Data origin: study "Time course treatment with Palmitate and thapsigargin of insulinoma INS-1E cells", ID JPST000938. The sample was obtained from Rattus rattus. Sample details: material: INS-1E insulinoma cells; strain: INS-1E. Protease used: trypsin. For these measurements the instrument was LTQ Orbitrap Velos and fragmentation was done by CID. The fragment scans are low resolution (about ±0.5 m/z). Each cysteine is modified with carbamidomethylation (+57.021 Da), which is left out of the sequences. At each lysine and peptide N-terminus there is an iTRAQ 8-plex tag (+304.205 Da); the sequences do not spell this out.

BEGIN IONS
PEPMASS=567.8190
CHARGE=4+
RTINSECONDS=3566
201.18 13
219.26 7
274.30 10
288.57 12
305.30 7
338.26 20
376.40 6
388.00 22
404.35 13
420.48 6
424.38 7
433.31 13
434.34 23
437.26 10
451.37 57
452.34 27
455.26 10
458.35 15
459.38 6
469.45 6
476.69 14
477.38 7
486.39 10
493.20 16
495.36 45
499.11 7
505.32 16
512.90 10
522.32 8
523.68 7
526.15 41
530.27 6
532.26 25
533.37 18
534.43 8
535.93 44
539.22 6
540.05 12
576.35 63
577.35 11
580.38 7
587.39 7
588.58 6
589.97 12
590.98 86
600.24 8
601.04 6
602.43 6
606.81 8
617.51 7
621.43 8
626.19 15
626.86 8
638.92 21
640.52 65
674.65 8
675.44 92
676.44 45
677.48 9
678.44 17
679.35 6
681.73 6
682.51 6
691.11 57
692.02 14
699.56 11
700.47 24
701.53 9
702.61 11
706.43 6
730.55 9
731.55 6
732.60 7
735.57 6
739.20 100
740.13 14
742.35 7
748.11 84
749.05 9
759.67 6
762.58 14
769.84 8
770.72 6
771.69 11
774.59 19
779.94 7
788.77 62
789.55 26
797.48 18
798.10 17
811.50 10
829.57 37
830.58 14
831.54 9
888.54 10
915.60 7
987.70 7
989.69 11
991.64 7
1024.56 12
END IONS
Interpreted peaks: 376.40 = b1, 433.31 = y1-H2O or y4²⁺, 434.34 = y1-NH3, 451.37 = y1, 477.38 = a2, 495.36 = b7²⁺, 505.32 = b2, 532.26 = y11³⁺, 535.93 = b8-H2O²⁺, 576.35 = b3, 577.35 = b3 isotope, 580.38 = y2, 590.98 = y7²⁺, 602.43 = b9²⁺, 640.52 = y8²⁺, 675.44 = b4, 676.44 = b4 isotope, 691.11 = y9²⁺, 702.61 = b11²⁺, 748.11 = y10²⁺, 774.59 = b5, 797.48 = y11²⁺, 888.54 = b6, 989.69 = b7
Sequence: AEAVVNTVDISEREK
Confidence: very high, 99%
Elemental formula: C83[13C]14H166N26[15N]2O33 | Monoisotopic mass: 2267.2582 Da | Explained intensity: 45% | Cleavages seen: 12 of 14 | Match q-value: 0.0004 | Precursor neutral mass: 2267.247 Da | Stretches of unproven order: I10-S11, E12-R13